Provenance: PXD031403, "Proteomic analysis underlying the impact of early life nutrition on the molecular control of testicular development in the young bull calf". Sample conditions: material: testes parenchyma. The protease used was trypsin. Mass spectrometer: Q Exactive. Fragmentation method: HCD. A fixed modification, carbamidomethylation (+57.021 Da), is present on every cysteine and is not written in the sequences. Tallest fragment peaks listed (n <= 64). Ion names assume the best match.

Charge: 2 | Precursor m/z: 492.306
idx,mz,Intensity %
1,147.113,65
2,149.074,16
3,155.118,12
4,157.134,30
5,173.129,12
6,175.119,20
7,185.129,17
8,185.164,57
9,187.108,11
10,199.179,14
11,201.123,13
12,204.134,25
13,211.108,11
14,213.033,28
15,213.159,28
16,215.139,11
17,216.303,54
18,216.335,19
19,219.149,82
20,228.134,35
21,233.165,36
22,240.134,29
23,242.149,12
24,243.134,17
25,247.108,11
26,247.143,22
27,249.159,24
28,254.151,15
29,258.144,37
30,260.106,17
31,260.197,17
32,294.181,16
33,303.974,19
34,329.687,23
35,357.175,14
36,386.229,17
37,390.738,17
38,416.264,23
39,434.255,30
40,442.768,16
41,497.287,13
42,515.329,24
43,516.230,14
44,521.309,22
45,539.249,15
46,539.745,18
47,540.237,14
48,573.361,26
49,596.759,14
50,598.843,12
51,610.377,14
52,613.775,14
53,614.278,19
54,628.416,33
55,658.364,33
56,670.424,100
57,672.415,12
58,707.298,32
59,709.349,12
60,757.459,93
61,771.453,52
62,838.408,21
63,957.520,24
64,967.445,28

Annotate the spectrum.
y(1)	147.11
a(2)	185.16
b(2)	213.16
y(2)-NH3	258.14
y(5)++	329.69
y(6)++	386.23
y(7)-NH3++	434.26
y(7)++	442.77
LHFV internal	497.29
y(4)	521.31
b(5)	610.38
y(5)	658.36
y(6)	771.45

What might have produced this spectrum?
VLLHFVQK
Probability: 99%
Other contenders: -

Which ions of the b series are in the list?
b2 and b5.

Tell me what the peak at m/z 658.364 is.
The signal at m/z 658.364 corresponds to y(5), namely the last 5 residues (HFVQK), charge 1+.

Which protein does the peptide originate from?
Prostamide/prostaglandin F synthase (PRXL2B, Q58CY6), residues 158 to 165.